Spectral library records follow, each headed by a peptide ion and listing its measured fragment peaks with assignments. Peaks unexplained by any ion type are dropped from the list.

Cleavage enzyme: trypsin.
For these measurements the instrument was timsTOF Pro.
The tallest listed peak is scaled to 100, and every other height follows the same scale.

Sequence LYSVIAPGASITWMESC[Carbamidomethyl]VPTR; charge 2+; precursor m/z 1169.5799
373.218 9 y3
435.257 4 a4
445.245 4 b4-18
463.257 5 b4
472.285 7 y4
548.345 4 a5
558.324 4 b5-18
576.335 12 b5
629.367 11 b6-18
632.316 1 y5
647.375 17 b6
719.349 3 y6
872.490 6 b9
881.920 2 y16(2+)
938.454 2 y17(2+)
938.963 2 y17(2+)+i
979.431 2 y8
1266.566 3 y10
1691.782 14 y15
2061.997 7 y19
2338.151 100 parent
Probability correct: 99%

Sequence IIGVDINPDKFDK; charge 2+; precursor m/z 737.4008
227.174 5 b2
341.179 17 int PDK
385.210 14 int IGVD
409.211 22 y3
498.295 6 b5
537.303 25 y4
603.275 9 int PDKFD
624.318 29 y11(2+)
680.858 50 y12(2+)
731.366 4 y6-18
749.380 100 y6
845.407 9 y7-18
846.383 5 y7-17
863.416 31 y7
958.502 5 y8-18
976.507 24 y8
1073.526 6 y9-18
1091.533 40 y9
1230.606 7 y11-17
1247.621 64 y11
1360.716 7 y12
Probability correct: 99%

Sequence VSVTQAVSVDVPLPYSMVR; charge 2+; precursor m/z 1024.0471
387.225 3 b4
400.218 2 int VTQA
497.273 2 b5-18
515.281 8 b5
568.307 23 b6-18
569.293 4 b6-17
586.317 37 b6
657.394 5 a7
667.375 24 b7-18
673.347 2 y12-17(2+)
685.385 45 b7
752.374 43 y6
754.409 19 b8-18
772.416 12 b8
853.478 24 b9-18
871.488 13 b9
962.509 76 y8
986.511 22 b10
1057.579 2 a11
1061.579 15 y9
1067.574 8 b11-18
1085.580 29 b11
1176.603 36 y10
1275.672 14 y11
1295.726 6 b13
1362.706 37 y12
1461.770 7 y13
1532.817 6 y14
1761.917 14 y16
2047.080 100 parent
Probability correct: 99%